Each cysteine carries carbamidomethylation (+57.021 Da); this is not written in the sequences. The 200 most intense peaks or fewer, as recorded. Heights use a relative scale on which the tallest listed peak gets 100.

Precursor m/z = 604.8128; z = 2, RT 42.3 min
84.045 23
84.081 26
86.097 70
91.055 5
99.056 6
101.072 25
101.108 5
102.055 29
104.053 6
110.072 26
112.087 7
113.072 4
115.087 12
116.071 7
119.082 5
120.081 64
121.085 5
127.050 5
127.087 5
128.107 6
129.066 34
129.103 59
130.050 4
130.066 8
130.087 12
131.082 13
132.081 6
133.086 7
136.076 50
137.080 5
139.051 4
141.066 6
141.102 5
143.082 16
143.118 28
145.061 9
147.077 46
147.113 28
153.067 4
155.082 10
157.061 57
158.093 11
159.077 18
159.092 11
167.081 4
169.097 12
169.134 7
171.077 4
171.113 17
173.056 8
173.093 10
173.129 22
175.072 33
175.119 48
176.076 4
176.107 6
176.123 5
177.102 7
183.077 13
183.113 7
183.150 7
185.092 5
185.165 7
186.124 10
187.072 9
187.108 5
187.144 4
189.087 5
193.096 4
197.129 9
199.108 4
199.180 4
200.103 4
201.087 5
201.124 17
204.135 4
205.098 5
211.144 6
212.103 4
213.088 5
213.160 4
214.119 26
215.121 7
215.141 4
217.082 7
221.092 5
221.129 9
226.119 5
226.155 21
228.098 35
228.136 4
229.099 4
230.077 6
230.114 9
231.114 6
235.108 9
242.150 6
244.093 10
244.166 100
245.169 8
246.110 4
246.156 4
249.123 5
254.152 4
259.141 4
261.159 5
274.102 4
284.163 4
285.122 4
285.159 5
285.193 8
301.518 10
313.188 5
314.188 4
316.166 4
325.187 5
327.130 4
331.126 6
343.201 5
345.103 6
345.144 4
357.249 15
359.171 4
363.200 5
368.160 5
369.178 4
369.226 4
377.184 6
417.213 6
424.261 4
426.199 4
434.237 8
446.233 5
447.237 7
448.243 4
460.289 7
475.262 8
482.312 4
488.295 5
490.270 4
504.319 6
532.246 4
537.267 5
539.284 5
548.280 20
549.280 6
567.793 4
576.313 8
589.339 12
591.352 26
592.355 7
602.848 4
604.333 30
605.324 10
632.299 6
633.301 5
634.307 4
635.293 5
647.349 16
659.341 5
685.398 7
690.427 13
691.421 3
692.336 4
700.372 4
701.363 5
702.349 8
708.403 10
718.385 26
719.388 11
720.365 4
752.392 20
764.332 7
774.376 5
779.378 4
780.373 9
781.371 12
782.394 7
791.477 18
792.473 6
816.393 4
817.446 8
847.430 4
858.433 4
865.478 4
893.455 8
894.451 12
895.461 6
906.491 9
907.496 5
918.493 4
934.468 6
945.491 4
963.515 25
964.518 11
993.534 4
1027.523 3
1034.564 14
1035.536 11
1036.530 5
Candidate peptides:
- SSAGDTVSFLPK | 0.99
Share of listed intensity explained: 36% | Cleavages seen: 10 of 11 | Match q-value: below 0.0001
Assignments:
* 84.081 = Imm-K-NH3
* 86.097 = Imm-L/I
* 101.108 = Imm-K
* 120.081 = Imm-F
* 121.085 = Imm-F iso1
* 129.103 = y(1)-H2O
* 130.087 = y(1)-NH3
* 147.077 = a(2)
* 147.113 = y(1)
* 157.061 = b(2)-H2O
* 175.072 = b(2)
* 176.076 = b(2) iso1
* 226.155 = y(2)-H2O
* 228.098 = b(3)-H2O
* 229.099 = b(3)-H2O iso1
* 244.093 = internal-AGD
* 244.166 = y(2)
* 245.169 = y(2) iso1
* 246.110 = b(3)
* 274.102 = internal-GDT
* 285.122 = b(4)-H2O
* 331.126 = internal-SAGD
* 345.144 = internal-AGDT
* 357.249 = y(3)
* 504.319 = y(4)
* 591.352 = y(5)
* 592.355 = y(5) iso1
* 690.427 = y(6)
* 791.477 = y(7)
* 906.491 = y(8)
* 907.496 = y(8) iso1
* 945.491 = y(9)-H2O
* 963.515 = y(9)
* 964.518 = y(9) iso1
* 1034.564 = y(10)
Further peaks fit a co-eluting peptide: DGGDLYETLAR (2+, m/z 605.29): b(2) 173.056, y(1) 175.119, b(3) 230.077, y(2) 246.156, b(4) 345.103, y(4) 460.289, y(6) 752.392, y(7) 865.478

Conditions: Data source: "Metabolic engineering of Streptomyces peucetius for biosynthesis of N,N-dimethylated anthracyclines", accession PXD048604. Sample source (organism): Streptomyces peucetius subsp. caesius. The peptides result from digestion with trypsin. Peptides were fragmented with HCD and the spectra were recorded on Q Exactive HF.